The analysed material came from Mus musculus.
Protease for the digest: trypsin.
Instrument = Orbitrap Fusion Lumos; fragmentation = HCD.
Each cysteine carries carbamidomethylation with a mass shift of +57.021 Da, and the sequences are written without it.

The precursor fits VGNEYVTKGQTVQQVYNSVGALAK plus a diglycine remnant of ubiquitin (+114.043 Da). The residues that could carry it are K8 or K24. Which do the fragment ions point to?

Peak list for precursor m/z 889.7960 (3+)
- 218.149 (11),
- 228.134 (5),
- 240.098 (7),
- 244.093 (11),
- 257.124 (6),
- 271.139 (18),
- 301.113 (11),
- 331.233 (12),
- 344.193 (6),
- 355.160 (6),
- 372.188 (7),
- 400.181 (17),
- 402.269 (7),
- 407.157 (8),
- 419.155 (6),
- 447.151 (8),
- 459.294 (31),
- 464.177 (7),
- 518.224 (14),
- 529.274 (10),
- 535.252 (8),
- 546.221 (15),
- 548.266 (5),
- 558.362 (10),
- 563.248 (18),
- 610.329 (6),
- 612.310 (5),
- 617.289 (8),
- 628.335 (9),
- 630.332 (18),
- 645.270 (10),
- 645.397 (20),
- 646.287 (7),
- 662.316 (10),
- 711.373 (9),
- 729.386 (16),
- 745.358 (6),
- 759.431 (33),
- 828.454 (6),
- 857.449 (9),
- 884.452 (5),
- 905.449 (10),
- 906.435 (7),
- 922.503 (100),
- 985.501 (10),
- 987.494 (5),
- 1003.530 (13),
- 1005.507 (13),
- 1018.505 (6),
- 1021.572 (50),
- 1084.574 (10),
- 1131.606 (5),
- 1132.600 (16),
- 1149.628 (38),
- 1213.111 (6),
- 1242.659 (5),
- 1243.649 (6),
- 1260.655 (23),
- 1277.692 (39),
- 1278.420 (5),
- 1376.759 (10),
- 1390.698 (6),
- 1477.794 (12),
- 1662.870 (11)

Position of the modification: K8. Written out: VGNEYVTK[GG]GQTVQQVYNSVGALAK. The signal assigned to y9 at 922.503, y10 at 1021.572 and y12 at 1277.692 is compatible with K8 and not with K24.

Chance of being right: 99%
Fragment ions:
y2 218.149
VQ internal 228.134
NE internal 244.093
QQ internal 257.124
b3 271.139
GNE internal 301.113
y3 331.233
TK[GG] internal 344.193
a4 372.188
b4 400.181
y4 402.269
NEY internal 407.157
y5 459.294
GNEY internal 464.177
TK[GG]GQ internal 529.274
a5 535.252
b5-NH3 546.221
y6 558.362
b5 563.248
y12-H2O 2+ 630.332
y7 645.397
b6 662.316
b7-H2O 745.358
y8 759.431
y9 922.503
b8-H2O 987.494
y18 2+ 1003.530
b8 1005.507
y10 1021.572
y11-H2O 1131.606
y11-NH3 1132.600
y11 1149.628
y12-NH3 1260.655
y12 1277.692
y13 1376.759
b12 1390.698
y14 1477.794
y16 1662.870